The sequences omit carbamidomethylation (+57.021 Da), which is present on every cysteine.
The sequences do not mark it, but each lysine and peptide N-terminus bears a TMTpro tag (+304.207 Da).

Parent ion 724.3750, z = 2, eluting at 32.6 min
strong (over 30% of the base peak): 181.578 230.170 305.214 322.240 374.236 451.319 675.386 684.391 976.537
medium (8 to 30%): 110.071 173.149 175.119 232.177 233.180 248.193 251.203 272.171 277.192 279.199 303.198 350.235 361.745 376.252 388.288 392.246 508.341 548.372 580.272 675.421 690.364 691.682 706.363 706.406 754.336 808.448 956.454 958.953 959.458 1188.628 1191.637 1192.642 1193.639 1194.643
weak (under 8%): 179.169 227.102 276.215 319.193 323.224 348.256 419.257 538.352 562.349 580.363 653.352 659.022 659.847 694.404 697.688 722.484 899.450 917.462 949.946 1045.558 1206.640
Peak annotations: 451.32 (y1) | 580.36 (y2) | 694.40 (y3) | 808.45 (y5) | 976.54 (y7) | 562.35 (y2-H2O) | 899.45 (b7-H3PO4) | 675.39 (precursor-H3PO4^2) | 305.21 (whole tag)
Potential peptides:
- S(+79.97)PAGGNEK	0.99
Mods: phosphorylation on S1
Chemical formula: C46[13C]14H101N12[15N]4O22P
Precursor error: -0.7 ppm
Bonds covered: 5 of 7
Source protein: StAR-related lipid transfer protein 7, mitochondrial (Stard7, Q8R1R3)
Position in protein: 129-136
Taxon: Mus musculus
Neutral mass: 1446.735 Da
Stretches of unproven order: P2-A3

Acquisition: The sample was obtained from Mus musculus. The sample: material: bone marrow-derived macrophages. Proteolytic enzyme: trypsin. Spectra were recorded on Orbitrap Eclipse using HCD fragmentation.